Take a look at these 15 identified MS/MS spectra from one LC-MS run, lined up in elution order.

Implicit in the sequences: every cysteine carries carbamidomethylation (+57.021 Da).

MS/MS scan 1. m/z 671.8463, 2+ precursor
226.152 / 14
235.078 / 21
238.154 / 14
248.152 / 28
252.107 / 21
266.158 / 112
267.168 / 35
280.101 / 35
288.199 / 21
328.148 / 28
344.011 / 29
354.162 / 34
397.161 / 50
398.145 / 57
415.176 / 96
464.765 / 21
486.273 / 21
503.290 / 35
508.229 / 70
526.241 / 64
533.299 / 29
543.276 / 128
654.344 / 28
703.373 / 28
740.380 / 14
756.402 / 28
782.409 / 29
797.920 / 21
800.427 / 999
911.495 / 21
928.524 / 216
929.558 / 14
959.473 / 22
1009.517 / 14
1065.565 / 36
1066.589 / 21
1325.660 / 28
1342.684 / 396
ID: YNHKPAETNLR
Chance of being right: 99%
Next best: -
Elemental formula: C58H91N19O18
Monoisotopic mass: 1341.6789 Da
Explained intensity: 78%
Order taken from the database: Y1-N2, A6-E7, T8-N9, L10-R11
Marked peaks: y2 at 288.20 | b3-H2O at 397.16 | b3-NH3 at 398.15 | b3 at 415.18 | y8²⁺ at 464.77 | y4-NH3 at 486.27 | y4 at 503.29 | b4-NH3 at 526.24 | y9²⁺ at 533.30 | b4 at 543.28 | y6 at 703.37 | y7-H2O at 782.41 | y7 at 800.43 | y8-NH3 at 911.50 | y8 at 928.52 | y9 at 1065.57 | parent at 1342.68

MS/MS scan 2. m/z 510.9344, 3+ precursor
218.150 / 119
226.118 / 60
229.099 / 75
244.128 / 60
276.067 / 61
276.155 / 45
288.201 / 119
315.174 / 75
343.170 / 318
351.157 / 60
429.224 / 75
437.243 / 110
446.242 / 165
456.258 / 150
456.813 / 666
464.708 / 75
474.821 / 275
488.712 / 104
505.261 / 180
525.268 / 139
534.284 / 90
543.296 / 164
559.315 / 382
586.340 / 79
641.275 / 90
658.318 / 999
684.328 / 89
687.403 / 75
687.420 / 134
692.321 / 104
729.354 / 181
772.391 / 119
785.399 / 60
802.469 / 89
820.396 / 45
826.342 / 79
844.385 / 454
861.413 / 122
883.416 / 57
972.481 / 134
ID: RGELSDADKLNNAK
Chance of being right: 99%
Next best: -
Elemental formula: C62H107N21O24
Monoisotopic mass: 1529.7798 Da
Explained intensity: 60%
Order taken from the database: R1-E3, A13-K14
Marked peaks: y2 at 218.15 | a3 at 315.17 | b3 at 343.17 | y8²⁺ at 437.24 | y4 at 446.24 | b4 at 456.26 | parent-NH3³⁺ at 505.26 | b5-H2O at 525.27 | b10-H2O²⁺ at 534.28 | b5 at 543.30 | y5 at 559.32 | b6 at 658.32 | b13-NH3²⁺ at 684.33 | y6 at 687.42 | b7 at 729.35 | b8 at 844.39 | b9 at 972.48

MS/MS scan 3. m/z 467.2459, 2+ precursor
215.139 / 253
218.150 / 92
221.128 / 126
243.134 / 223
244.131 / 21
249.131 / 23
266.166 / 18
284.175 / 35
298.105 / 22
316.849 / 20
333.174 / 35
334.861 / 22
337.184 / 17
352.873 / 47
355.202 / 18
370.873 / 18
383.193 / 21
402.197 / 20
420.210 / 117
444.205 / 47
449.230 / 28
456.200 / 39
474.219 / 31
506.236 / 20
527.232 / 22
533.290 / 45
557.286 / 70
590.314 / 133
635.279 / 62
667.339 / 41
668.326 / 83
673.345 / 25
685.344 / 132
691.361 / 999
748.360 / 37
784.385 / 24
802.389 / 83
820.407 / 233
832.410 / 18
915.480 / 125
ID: LETGLSDAK
Chance of being right: 99%
Next best: -
Elemental formula: C39H68N10O16
Monoisotopic mass: 932.4815 Da
Explained intensity: 67%
Order taken from the database: A8-K9
Marked peaks: a2 at 215.14 | y2 at 218.15 | b2 at 243.13 | y3 at 333.17 | y7-H2O²⁺ at 337.18 | b4-H2O at 383.19 | y4-H2O at 402.20 | y4 at 420.21 | y5 at 533.29 | y6 at 590.31 | y7-H2O at 673.35 | y7 at 691.36 | y8-H2O at 802.39 | y8 at 820.41

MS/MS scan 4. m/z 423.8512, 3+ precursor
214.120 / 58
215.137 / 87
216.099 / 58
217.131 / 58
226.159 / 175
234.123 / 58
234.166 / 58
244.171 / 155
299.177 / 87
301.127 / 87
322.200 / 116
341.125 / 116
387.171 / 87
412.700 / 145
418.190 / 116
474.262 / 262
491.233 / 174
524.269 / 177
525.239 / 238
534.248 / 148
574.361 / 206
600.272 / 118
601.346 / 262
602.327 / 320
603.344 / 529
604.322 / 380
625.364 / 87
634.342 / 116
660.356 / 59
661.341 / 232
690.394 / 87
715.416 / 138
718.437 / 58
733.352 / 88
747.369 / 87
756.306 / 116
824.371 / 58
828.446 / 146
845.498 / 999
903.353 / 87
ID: DSENYHTFEK
Chance of being right: 90%
Next best: -
Elemental formula: C55H76N14O21
Monoisotopic mass: 1268.5309 Da
Explained intensity: 14%
Order taken from the database: D1-S2, E3-N4, T7-K10
Marked peaks: y6²⁺ at 412.70 | y4 at 524.27 | y8-H2O²⁺ at 525.24 | y8²⁺ at 534.25 | y5 at 661.34

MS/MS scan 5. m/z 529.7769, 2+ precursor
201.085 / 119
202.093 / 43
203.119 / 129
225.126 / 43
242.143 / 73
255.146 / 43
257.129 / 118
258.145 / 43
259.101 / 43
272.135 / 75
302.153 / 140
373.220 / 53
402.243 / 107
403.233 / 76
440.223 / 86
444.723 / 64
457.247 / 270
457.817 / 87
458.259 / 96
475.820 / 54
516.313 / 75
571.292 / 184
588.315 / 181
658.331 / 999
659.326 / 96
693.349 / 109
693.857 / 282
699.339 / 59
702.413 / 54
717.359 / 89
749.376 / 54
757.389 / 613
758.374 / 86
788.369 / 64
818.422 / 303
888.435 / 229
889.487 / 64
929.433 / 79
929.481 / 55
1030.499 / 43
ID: GLMVSNPNAR
Chance of being right: 99%
Next best: -
Elemental formula: C43H75N15O14S
Monoisotopic mass: 1057.5339 Da
Explained intensity: 48%
Order taken from the database: G1-L2, N8-R10
Marked peaks: b3 at 302.15 | y4-NH3 at 440.22 | y8²⁺ at 444.72 | y4 at 457.25 | y5 at 571.29 | y6 at 658.33 | b7 at 699.34 | y7 at 757.39 | y8 at 888.44

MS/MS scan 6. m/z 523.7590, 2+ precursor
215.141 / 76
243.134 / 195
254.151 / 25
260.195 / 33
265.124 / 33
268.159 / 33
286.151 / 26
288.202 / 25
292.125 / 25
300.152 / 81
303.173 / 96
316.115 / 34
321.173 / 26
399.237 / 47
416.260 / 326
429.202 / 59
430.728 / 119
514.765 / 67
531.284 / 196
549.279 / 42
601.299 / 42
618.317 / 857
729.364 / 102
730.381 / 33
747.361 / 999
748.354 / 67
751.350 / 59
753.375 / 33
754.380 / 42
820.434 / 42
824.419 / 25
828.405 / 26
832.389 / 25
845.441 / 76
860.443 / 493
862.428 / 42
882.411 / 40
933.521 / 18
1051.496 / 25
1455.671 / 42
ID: GELESDLGAR
Chance of being right: 99%
Next best: -
Elemental formula: C42H71N13O18
Monoisotopic mass: 1045.5040 Da
Explained intensity: 76%
Order taken from the database: G1-E2, G8-R10
Marked peaks: internal EL at 243.13 | y3-NH3 at 286.15 | b3 at 300.15 | y3 at 303.17 | y4-NH3 at 399.24 | y4 at 416.26 | b4 at 429.20 | y8²⁺ at 430.73 | y5 at 531.28 | y6-NH3 at 601.30 | y6 at 618.32 | y7 at 747.36 | y8 at 860.44

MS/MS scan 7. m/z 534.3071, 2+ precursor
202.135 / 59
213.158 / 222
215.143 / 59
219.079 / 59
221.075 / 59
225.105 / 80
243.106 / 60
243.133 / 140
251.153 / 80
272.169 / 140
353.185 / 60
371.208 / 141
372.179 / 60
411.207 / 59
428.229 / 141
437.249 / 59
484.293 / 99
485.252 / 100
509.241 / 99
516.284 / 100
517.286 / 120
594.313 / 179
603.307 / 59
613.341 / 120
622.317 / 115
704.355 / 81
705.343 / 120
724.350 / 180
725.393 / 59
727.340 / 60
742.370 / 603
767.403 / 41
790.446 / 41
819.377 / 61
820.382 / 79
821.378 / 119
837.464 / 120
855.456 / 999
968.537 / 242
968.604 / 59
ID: VIIEELHSK
Chance of being right: 99%
Next best: -
Elemental formula: C48H82N12O15
Monoisotopic mass: 1066.6023 Da
Explained intensity: 54%
Order taken from the database: H7-K9
Marked peaks: b2 at 213.16 | internal IE at 243.13 | y3 at 371.21 | y7²⁺ at 428.23 | y4 at 484.29 | y5 at 613.34 | y6-H2O at 724.35 | y6 at 742.37 | y7 at 855.46 | y8 at 968.54

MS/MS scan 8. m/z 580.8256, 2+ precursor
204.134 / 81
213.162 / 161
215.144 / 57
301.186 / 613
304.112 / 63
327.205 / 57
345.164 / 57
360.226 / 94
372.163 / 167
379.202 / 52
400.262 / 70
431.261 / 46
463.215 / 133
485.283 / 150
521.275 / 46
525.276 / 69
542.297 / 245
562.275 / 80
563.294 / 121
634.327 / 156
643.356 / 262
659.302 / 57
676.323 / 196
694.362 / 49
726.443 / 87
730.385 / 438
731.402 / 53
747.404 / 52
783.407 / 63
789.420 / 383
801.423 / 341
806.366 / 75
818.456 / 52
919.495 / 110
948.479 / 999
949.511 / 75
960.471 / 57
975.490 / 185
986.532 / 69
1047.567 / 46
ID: LVFASTGPVNR
Chance of being right: 99%
Next best: -
Elemental formula: C52H85N15O15
Monoisotopic mass: 1159.6350 Da
Explained intensity: 48%
Order taken from the database: P8-N10
Marked peaks: b2 at 213.16 | b3 at 360.23 | b4 at 431.26 | y4 at 485.28 | y5-NH3 at 525.28 | y5 at 542.30 | y6 at 643.36 | y7 at 730.39 | y8-H2O at 783.41 | y8 at 801.42 | y9 at 948.48 | b10 at 986.53 | y10 at 1047.57

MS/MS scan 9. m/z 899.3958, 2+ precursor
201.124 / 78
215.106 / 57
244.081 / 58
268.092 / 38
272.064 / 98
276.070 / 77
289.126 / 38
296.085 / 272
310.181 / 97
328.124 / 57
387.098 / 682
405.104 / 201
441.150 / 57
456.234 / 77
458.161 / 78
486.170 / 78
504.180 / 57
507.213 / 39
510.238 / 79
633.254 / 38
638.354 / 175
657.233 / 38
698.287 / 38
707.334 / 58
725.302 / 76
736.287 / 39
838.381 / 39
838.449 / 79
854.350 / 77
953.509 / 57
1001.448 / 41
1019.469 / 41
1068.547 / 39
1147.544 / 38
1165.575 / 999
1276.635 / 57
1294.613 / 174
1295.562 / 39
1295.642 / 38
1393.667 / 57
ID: ECDVEPDDTVNTIYK
Chance of being right: 90%
Next best: -
Elemental formula: C75H116N18O31S
Monoisotopic mass: 1796.7775 Da
Explained intensity: 60%
Order taken from the database: E1-D3, P6-D7, D8-V10, N11-I13, Y14-K15
Marked peaks: internal TV at 201.12 | y2 at 310.18 | b3-H2O at 387.10 | b3 at 405.10 | b4-H2O at 486.17 | b4 at 504.18 | y5 at 638.35 | y8 at 953.51 | y10-H2O at 1147.54 | y10 at 1165.58 | y11 at 1294.61 | y12 at 1393.67

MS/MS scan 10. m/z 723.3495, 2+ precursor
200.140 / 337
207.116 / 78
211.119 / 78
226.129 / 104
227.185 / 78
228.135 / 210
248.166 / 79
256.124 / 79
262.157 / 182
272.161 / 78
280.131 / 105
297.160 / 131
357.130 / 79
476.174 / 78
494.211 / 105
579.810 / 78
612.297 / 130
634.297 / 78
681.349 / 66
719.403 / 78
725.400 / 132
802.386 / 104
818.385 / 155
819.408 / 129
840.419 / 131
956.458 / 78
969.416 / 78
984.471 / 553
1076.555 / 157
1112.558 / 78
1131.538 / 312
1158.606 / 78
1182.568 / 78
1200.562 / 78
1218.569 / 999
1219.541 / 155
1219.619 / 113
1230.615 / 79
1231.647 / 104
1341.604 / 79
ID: NLSFGSDLNYSTK
Chance of being right: 90%
Next best: -
Elemental formula: C63H96N16O23
Monoisotopic mass: 1444.6834 Da
Explained intensity: 49%
Order taken from the database: N1-L2, G5-S6, D7-L8, N9-K13
Marked peaks: a2 at 200.14 | b2 at 228.14 | b3-H2O at 297.16 | y5 at 612.30 | y7 at 840.42 | y9 at 984.47 | y10 at 1131.54 | y11-H2O at 1200.56 | y11 at 1218.57

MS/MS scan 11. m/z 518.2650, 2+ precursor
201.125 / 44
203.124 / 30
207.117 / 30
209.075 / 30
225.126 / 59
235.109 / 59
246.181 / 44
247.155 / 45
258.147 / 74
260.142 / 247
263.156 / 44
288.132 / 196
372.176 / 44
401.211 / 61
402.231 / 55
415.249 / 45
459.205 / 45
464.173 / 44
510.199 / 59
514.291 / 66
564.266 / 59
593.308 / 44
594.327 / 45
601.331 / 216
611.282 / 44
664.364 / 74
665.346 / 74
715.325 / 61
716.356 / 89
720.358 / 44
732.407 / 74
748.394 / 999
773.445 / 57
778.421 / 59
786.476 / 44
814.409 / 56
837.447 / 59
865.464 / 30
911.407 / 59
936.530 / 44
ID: TWFSIPER
Chance of being right: 98%
Next best: -
Elemental formula: C49H70N12O13
Monoisotopic mass: 1034.5185 Da
Explained intensity: 43%
Order taken from the database: T1-W2, P6-R8
Marked peaks: b2 at 288.13 | y3 at 401.21 | y4 at 514.29 | y5 at 601.33 | y6 at 748.39

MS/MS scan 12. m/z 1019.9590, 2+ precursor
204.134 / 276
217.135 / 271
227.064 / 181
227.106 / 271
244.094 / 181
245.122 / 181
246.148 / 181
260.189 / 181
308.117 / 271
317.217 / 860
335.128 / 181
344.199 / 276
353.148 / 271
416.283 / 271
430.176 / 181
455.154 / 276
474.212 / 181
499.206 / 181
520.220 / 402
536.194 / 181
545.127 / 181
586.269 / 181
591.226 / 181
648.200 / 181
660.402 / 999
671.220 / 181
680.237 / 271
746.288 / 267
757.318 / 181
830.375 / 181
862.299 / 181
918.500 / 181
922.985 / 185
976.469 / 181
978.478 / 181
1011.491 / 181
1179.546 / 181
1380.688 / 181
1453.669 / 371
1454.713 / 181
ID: NIDNENCFNEEPFVLGK
Chance of being right: 90%
Next best: -
Elemental formula: C88H131N23O31S
Monoisotopic mass: 2037.9102 Da
Explained intensity: 29%
Order taken from the database: N1-E5, N6-N9, P12-F13, G16-K17
Marked peaks: y2 at 204.13 | y3 at 317.22 | y4 at 416.28 | y6 at 660.40 | y8 at 918.50 | y12 at 1453.67

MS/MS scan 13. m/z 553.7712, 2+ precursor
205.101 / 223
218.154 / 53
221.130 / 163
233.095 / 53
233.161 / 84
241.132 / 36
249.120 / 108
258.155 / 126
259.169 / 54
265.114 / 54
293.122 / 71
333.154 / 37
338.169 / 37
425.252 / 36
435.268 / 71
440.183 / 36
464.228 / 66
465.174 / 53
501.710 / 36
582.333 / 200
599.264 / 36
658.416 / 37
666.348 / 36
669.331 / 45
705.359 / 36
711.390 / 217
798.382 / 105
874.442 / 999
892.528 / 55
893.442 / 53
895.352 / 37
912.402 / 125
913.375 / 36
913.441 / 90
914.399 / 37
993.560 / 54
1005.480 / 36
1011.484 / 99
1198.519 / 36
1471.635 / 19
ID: TMYEFFLR
Chance of being right: 99%
Next best: -
Elemental formula: C53H75N11O13S
Monoisotopic mass: 1105.5267 Da
Explained intensity: 49%
Order taken from the database: F6-R8
Marked peaks: a2 at 205.10 | b2 at 233.10 | y3 at 435.27 | y4 at 582.33 | y5 at 711.39 | y6 at 874.44 | b7-H2O at 914.40 | y7 at 1005.48

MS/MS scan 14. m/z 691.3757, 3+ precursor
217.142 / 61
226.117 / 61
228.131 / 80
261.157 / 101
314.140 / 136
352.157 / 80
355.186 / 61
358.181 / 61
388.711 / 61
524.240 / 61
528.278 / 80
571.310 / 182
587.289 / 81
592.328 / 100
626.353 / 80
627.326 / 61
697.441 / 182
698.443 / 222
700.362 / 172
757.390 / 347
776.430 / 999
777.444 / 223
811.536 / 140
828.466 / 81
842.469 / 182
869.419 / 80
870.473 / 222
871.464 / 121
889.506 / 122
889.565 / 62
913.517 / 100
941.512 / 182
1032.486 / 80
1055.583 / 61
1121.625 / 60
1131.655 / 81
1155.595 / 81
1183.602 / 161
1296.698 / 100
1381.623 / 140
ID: SRDVLEGIANQIPSFQGLK
Chance of being right: 90%
Next best: -
Elemental formula: C91H150N26O29
Monoisotopic mass: 2071.1062 Da
Explained intensity: 51%
Order taken from the database: S1-L5, P13-K19
Marked peaks: y7²⁺ at 388.71 | b10²⁺ at 528.28 | b5 at 571.31 | b6 at 700.36 | b7 at 757.39 | y7 at 776.43 | a8 at 842.47 | b8 at 870.47 | y8 at 889.51 | b9 at 941.51 | b11 at 1183.60 | b12 at 1296.70

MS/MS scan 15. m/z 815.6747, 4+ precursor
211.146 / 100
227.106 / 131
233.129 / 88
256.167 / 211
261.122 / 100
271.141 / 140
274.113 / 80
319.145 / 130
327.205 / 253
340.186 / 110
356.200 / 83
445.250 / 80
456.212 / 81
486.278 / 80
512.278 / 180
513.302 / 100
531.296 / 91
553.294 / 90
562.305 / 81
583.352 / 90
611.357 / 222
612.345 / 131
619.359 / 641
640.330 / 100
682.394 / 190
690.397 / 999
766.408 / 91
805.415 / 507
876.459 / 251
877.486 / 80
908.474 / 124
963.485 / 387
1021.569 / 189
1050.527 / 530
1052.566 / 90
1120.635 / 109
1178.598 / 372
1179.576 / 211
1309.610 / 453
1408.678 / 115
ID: AALAAGGVAPELVNSVIFGNVMQSSADAPYIAR
Chance of being right: 99%
Next best: -
Elemental formula: C144H231N39O45S
Monoisotopic mass: 3258.6707 Da
Explained intensity: 78%
Order taken from the database: A1-L3, A5-G7, P10-E11, N14-N20, P29-R33
Marked peaks: internal PY-CO at 233.13 | b3 at 256.17 | internal PY at 261.12 | internal GNV at 271.14 | b4 at 327.21 | internal PEL at 340.19 | b7 at 512.28 | b8 at 611.36 | y5 at 619.36 | internal PELVNS at 640.33 | b9 at 682.39 | y6 at 690.40 | y7 at 805.42 | y8 at 876.46 | b11 at 908.47 | y9 at 963.49 | b12 at 1021.57 | y10 at 1050.53 | b13 at 1120.64 | y11 at 1178.60 | y12 at 1309.61 | y13 at 1408.68

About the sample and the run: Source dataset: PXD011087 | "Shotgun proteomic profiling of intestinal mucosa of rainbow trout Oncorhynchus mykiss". This sample is of Oncorhynchus mykiss origin. Recorded for this sample: material: posterior intestinal mucosa; treatment: Yersinia ruckeri biotype 2 (A7959-11) bath exposure; time: 3 days post exposure; extract: FASP tryptic digest. Peptides were generated by digestion with trypsin. The mass spectrometer was TripleTOF 5600.